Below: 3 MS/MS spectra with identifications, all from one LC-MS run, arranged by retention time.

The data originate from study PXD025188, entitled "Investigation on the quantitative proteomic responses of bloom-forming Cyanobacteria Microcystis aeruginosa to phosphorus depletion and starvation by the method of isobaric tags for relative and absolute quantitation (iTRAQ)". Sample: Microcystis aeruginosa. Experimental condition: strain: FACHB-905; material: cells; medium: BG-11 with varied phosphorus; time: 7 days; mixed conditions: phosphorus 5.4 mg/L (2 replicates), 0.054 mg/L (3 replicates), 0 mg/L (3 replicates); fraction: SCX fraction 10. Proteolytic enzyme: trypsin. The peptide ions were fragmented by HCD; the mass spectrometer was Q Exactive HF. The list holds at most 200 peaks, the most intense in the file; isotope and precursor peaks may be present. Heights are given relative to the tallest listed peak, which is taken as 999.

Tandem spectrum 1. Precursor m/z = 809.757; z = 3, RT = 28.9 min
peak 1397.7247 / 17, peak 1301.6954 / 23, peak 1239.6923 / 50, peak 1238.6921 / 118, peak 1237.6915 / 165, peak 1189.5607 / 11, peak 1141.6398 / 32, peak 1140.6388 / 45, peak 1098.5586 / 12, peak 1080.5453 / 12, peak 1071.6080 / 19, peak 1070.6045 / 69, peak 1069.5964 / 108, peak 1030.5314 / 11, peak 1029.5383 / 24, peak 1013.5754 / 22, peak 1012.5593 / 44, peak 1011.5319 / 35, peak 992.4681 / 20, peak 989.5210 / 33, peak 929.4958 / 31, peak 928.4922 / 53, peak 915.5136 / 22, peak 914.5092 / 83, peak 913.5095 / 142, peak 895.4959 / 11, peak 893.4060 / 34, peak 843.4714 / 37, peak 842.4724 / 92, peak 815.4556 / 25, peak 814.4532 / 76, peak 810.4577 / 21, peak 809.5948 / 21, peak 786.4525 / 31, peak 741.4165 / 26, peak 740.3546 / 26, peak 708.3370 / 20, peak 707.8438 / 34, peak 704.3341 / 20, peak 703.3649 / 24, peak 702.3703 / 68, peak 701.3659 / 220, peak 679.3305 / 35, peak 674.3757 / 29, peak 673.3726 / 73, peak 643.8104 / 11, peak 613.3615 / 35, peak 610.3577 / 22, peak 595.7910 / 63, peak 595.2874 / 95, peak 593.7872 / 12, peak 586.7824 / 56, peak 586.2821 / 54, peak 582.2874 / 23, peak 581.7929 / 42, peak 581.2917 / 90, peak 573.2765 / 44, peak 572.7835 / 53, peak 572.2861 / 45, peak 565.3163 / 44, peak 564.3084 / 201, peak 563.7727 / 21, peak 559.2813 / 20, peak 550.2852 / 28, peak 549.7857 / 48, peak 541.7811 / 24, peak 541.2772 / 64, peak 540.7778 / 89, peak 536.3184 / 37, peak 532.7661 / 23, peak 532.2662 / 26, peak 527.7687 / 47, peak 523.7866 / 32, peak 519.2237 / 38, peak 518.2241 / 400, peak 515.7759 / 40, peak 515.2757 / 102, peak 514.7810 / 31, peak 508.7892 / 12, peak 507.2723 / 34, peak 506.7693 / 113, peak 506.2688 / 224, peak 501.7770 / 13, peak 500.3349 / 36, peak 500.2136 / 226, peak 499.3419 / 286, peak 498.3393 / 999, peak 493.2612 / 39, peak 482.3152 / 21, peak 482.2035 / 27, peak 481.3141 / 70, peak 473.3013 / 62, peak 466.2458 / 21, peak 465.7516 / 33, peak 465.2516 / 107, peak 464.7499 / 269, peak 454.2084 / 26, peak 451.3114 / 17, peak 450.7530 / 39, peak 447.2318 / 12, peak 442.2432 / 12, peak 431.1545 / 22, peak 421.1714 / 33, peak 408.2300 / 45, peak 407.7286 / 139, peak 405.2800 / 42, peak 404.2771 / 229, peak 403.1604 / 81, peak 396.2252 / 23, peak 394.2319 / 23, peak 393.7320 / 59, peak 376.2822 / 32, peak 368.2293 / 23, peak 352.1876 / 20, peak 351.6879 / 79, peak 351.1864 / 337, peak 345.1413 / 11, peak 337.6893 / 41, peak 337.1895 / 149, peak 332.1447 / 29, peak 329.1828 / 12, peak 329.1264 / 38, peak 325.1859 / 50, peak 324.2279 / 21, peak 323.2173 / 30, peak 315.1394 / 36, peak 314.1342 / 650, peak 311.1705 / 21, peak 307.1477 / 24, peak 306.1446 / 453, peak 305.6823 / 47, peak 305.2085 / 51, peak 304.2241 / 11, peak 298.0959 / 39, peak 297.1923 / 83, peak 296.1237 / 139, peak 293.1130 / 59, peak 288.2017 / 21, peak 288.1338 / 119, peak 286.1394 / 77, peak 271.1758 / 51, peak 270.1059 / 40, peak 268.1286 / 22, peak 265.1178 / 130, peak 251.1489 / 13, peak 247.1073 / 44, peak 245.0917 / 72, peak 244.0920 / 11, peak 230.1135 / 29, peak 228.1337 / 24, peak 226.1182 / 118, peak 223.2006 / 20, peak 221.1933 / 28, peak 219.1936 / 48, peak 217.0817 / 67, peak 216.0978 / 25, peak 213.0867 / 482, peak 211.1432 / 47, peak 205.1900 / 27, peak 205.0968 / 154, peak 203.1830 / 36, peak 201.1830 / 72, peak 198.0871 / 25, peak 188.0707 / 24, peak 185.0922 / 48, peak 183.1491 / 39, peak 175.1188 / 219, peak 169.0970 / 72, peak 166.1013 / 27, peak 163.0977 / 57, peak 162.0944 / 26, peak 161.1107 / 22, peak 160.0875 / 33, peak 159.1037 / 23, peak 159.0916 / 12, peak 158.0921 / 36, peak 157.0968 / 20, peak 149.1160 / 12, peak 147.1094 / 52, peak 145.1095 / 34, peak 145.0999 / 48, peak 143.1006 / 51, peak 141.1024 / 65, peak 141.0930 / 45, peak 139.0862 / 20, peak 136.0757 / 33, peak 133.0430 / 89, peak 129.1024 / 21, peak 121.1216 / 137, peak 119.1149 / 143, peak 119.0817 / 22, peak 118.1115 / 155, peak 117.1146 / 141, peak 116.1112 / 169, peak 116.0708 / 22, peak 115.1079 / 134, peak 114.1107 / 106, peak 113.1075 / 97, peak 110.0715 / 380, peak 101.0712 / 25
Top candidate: [iTRAQ8plex]-VC[Carbamidomethyl]HLNTC[Carbamidomethyl]PAGVATQDPLLR isolated at M+1 - near certain
Bond coverage: 17 of 18
Peak labels:
101.0712	imm Q
110.0715	imm H
113.1075	reporter ion
114.1107	reporter ion
115.1079	reporter ion
116.1112	reporter ion
117.1146	reporter ion
118.1115	reporter ion
119.1149	reporter ion
121.1216	reporter ion
129.1024	internal-GV-CO
133.0430	imm C(cam)
141.1024	internal-PA-CO
157.0968	internal-GV
158.0921	y1-NH3
169.0970	internal-PA
175.1188	y1
183.1491	internal-PL-CO
185.0922	internal-DP-CO
198.0871	internal-NT-H2O
211.1432	internal-PL
213.0867	internal-DP
216.0978	internal-NT
226.1182	internal-PAG
228.1337	internal-LN
230.1135	internal-TQ
244.0920	internal-QD
251.1489	internal-HL
271.1758	y2-NH3
288.2017	y2
298.0959	internal-C[Carbamidomethyl]H
305.2085	cleaved tag
311.1705	internal-LNT-H2O
324.2279	internal-PLL
325.1859	internal-PAGV
329.1264	internal-C[Carbamidomethyl]PA
329.1828	internal-LNT
345.1413	internal-TQD
351.1864	b3^2
351.6879	b3^2 isotope
352.1876	b3^2 2nd isotope
376.2822	a1
396.2252	internal-PAGVA
404.2771	b1
405.2800	b1 isotope
407.7286	b4^2
408.2300	b4^2 isotope
464.7499	b5^2
465.2516	b5^2 isotope
465.7516	b5^2 2nd isotope
481.3141	y4-NH3
482.3152	y4-NH3 isotope
498.3393	y4
499.3419	y4 isotope
506.2688	b6-H2O^2
506.7693	b6-H2O^2 isotope
507.2723	b6-H2O^2 2nd isotope
515.2757	b6^2
515.7759	b6^2 isotope
536.3184	a2
564.3084	b2
565.3163	b2 isotope
586.2821	b7-H2O^2
586.7824	b7-NH3^2
595.2874	b7^2
595.7910	b7^2 isotope
613.3615	y5
643.8104	b8^2
673.3726	a3
674.3757	a3 isotope
679.3305	b9^2
701.3659	b3
702.3703	b3 isotope
707.8438	b10^2
741.4165	y6
786.4525	a4
814.4532	b4
815.4556	b4 isotope
842.4724	y7
843.4714	y7 isotope
895.4959	y8-H2O
913.5095	y8
914.5092	y8 isotope
915.5136	y8 2nd isotope
928.4922	b5
929.4958	b5 isotope
1011.5319	b6-H2O
1012.5593	y9
1029.5383	b6
1069.5964	y10
1070.6045	y10 isotope
1071.6080	y10 2nd isotope
1140.6388	y11
1141.6398	y11 isotope
1189.5607	b7
1237.6915	y12
1238.6921	y12 isotope
1239.6923	y12 2nd isotope
1397.7247	y13

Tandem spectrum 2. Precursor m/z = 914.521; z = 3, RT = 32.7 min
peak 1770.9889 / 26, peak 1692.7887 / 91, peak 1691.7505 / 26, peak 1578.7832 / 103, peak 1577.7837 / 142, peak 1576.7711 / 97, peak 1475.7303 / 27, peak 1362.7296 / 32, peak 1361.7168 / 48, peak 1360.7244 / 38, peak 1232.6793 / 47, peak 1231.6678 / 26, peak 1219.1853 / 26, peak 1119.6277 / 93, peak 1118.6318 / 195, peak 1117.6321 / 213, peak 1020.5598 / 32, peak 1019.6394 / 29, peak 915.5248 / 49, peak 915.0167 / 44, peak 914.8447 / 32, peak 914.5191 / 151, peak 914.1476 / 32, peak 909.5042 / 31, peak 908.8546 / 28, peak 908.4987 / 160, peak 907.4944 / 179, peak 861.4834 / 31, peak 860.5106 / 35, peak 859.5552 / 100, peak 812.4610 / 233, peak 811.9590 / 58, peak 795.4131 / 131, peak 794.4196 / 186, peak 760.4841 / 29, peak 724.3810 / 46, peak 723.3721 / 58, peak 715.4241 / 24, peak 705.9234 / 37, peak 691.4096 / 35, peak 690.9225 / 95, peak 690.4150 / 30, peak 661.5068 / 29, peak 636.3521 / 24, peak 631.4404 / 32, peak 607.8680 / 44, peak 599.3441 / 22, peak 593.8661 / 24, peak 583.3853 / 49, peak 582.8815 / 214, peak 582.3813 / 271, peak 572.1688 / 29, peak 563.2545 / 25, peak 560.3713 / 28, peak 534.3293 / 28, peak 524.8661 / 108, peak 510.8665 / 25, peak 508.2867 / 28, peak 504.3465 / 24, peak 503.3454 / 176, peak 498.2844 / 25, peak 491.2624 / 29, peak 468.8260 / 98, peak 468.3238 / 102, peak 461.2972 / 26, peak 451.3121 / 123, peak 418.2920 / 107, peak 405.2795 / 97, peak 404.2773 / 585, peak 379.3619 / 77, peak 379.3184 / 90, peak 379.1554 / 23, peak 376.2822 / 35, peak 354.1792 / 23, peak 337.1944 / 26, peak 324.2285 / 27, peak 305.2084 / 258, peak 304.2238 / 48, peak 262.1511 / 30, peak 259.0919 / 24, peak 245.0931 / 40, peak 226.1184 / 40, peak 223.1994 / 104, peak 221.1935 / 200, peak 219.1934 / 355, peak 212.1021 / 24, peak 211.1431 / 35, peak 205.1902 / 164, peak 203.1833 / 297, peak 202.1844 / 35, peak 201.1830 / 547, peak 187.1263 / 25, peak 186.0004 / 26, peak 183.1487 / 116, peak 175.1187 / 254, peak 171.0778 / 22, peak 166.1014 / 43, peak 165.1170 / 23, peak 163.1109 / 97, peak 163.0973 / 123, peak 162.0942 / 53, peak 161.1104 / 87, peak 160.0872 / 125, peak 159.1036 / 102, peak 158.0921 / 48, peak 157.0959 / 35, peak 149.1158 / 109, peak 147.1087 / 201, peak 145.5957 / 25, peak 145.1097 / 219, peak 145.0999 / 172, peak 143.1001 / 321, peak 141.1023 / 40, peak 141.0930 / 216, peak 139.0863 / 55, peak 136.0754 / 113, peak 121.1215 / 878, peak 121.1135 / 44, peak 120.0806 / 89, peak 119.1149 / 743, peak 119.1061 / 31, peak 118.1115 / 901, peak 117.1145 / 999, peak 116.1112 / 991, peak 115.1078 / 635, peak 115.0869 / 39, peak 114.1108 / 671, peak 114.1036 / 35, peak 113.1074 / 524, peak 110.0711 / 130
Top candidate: [iTRAQ8plex]-VVK[iTRAQ8plex]LN[Deamidated]TDENPIIASQYGIR isolated at M+2 - very likely
Bond coverage: 16 of 18
Peak labels:
113.1074	reporter ion
114.1036	reporter ion
114.1108	reporter ion
115.1078	reporter ion
116.1112	reporter ion
117.1145	reporter ion
118.1115	reporter ion
119.1061	reporter ion
119.1149	reporter ion
121.1135	reporter ion
121.1215	reporter ion
136.0754	imm Y
158.0921	y1-NH3
175.1187	y1
305.2084	cleaved tag
324.2285	internal-PII
376.2822	a1
379.1554	internal-SQY
404.2773	b1
405.2795	b1 isotope
468.3238	b3^2
468.8260	b3^2 isotope
491.2624	y4-NH3
503.3454	b2
504.3465	b2 isotope
508.2867	y4
524.8661	b4^2
582.3813	b5^2
582.8815	b5^2 isotope
583.3853	b5^2 2nd isotope
636.3521	y5
690.4150	b7^2
690.9225	b7^2 isotope
723.3721	y6
724.3810	y6 isotope
760.4841	internal-VK[iTRAQ8plex]LN[Deamidated]
794.4196	y7
811.9590	b9^2
812.4610	b9^2 isotope
907.4944	y8
908.4987	y8 isotope
909.5042	y8 2nd isotope
1020.5598	y9
1117.6321	y10
1118.6318	y10 isotope
1119.6277	y10 2nd isotope
1231.6678	y11
1232.6793	y11 isotope
1360.7244	y12
1361.7168	y12 isotope
1362.7296	y12 2nd isotope
1475.7303	y13
1576.7711	y14
1577.7837	y14 isotope
1578.7832	y14 2nd isotope

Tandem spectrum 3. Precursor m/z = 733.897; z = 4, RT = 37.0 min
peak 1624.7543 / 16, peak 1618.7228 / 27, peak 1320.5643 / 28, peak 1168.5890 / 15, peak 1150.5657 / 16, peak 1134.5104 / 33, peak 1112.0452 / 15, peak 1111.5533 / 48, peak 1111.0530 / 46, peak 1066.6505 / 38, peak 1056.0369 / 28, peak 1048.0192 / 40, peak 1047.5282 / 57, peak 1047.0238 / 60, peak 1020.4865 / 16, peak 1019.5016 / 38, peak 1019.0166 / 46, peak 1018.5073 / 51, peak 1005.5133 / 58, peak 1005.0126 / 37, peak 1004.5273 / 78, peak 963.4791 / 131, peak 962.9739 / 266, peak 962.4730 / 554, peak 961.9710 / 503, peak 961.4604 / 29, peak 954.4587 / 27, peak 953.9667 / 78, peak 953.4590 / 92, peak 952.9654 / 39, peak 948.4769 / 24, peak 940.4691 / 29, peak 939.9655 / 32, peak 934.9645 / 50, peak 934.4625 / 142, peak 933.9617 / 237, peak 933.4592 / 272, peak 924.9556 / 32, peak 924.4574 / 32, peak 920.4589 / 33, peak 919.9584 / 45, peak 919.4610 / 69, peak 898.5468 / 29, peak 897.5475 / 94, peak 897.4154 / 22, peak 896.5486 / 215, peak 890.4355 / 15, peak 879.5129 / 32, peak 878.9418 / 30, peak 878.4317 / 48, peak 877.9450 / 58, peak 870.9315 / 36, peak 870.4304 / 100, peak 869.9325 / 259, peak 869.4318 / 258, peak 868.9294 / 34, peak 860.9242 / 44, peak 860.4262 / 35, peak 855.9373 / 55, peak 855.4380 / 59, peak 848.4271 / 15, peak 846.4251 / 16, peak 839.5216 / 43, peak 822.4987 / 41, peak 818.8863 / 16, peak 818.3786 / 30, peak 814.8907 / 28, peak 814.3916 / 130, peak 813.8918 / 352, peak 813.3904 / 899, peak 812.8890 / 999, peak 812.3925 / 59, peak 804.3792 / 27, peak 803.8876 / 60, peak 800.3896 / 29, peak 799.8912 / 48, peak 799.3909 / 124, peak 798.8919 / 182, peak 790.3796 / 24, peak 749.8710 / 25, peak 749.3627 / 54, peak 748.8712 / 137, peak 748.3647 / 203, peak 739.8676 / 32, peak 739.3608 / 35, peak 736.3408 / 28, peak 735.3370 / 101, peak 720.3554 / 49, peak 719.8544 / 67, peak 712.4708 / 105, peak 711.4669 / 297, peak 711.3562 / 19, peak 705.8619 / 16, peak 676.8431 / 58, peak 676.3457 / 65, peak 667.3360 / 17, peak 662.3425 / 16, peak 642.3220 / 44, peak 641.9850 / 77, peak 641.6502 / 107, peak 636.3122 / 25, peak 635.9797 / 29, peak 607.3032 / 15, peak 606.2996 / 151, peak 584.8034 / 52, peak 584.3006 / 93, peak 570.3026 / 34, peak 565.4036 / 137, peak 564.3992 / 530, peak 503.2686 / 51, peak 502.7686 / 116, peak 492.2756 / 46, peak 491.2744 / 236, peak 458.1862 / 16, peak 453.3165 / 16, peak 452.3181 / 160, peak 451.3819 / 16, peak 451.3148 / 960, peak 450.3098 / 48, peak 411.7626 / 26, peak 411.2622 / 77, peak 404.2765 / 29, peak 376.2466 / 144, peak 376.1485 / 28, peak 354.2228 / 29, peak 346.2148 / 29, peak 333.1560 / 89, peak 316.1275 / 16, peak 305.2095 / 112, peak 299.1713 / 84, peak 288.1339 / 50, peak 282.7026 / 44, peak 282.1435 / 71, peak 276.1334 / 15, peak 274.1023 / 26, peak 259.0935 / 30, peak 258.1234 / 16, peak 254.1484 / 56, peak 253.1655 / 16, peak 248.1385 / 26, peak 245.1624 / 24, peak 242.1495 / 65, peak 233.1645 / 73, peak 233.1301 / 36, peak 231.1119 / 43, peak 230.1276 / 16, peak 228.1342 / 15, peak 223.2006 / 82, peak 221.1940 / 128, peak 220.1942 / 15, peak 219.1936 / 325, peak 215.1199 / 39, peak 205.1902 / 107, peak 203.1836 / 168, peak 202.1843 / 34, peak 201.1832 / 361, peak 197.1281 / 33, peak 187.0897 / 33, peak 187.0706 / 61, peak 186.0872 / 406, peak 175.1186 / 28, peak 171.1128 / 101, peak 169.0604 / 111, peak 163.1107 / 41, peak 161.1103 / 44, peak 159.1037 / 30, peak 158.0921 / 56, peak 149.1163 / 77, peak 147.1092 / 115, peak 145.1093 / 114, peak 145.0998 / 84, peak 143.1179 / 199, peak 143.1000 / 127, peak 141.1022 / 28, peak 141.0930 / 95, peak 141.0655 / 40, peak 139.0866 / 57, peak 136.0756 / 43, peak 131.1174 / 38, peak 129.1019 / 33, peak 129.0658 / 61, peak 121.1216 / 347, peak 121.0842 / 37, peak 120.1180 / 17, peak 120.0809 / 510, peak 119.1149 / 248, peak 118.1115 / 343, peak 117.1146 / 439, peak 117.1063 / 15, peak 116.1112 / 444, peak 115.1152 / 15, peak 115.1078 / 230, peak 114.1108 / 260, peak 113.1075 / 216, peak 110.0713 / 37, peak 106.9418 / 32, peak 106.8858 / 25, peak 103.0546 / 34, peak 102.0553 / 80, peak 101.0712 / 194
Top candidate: [iTRAQ8plex]-ADDELRYPSSGELQGIGQFLK[iTRAQ8plex] isolated at M+1 - near certain
Bond coverage: 18 of 20
Peak labels:
101.0712	imm Q
102.0553	imm E
113.1075	reporter ion
114.1108	reporter ion
115.1078	reporter ion
115.1152	reporter ion
116.1112	reporter ion
117.1063	reporter ion
117.1146	reporter ion
118.1115	reporter ion
119.1149	reporter ion
120.1180	reporter ion
121.1216	reporter ion
136.0756	imm Y
143.1179	internal-GI-CO
158.0921	internal-QG-CO
169.0604	internal-GE-H2O
171.1128	internal-GI
186.0872	internal-QG
187.0706	internal-GE
187.0897	internal-QG isotope
228.1342	internal-GIG
242.1495	internal-LQ
248.1385	internal-QF-CO
274.1023	internal-SGE
276.1334	internal-QF
282.7026	y2^2
299.1713	internal-LQG
305.2095	cleaved tag
333.1560	internal-GQF
376.2466	b1
451.3148	y1
452.3181	y1 isotope
458.1862	internal-PSSGE
491.2744	b2
492.2756	b2 isotope
502.7686	b6^2
503.2686	b6^2 isotope
564.3992	y2
565.4036	y2 isotope
584.3006	b7^2
584.8034	b7^2 isotope
606.2996	b3
607.3032	b3 isotope
667.3360	b9-H2O^2
676.3457	b9^2
676.8431	b9^2 isotope
711.4669	y3
712.4708	y3 isotope
719.8544	b10^2
720.3554	b10^2 isotope
739.3608	b11-H2O^2
739.8676	b11-H2O^2 isotope
748.3647	b11^2
748.8712	b11^2 isotope
803.8876	b12-H2O^2
804.3792	b12-NH3^2
812.8890	b12^2
813.3904	b12^2 isotope
813.8918	b12^2 2nd isotope
814.3916	b12^2 3rd isotope
822.4987	y4-NH3
839.5216	y4
848.4271	b5
860.4262	b13-H2O^2
860.9242	b13-NH3^2
869.4318	b13^2
869.9325	b13^2 isotope
870.4304	b13^2 2nd isotope
870.9315	b13^2 3rd isotope
879.5129	y5-NH3
896.5486	y5
897.5475	y5 isotope
898.5468	y5 2nd isotope
924.4574	b14-H2O^2
924.9556	b14-H2O^2 isotope
933.4592	b14^2
933.9617	b14^2 isotope
934.4625	b14^2 2nd isotope
934.9645	b14^2 3rd isotope
952.9654	b15-H2O^2
953.4590	b15-NH3^2
953.9667	b15-NH3^2 isotope
961.9710	b15^2
962.4730	b15^2 isotope
962.9739	b15^2 2nd isotope
963.4791	b15^2 3rd isotope
1004.5273	b6
1018.5073	b16^2
1019.0166	b16^2 isotope
1047.0238	b17^2
1047.5282	b17^2 isotope
1066.6505	y7
1111.0530	b18^2
1111.5533	b18^2 isotope
1112.0452	b18^2 2nd isotope
1150.5657	b7-NH3
1624.7543	b12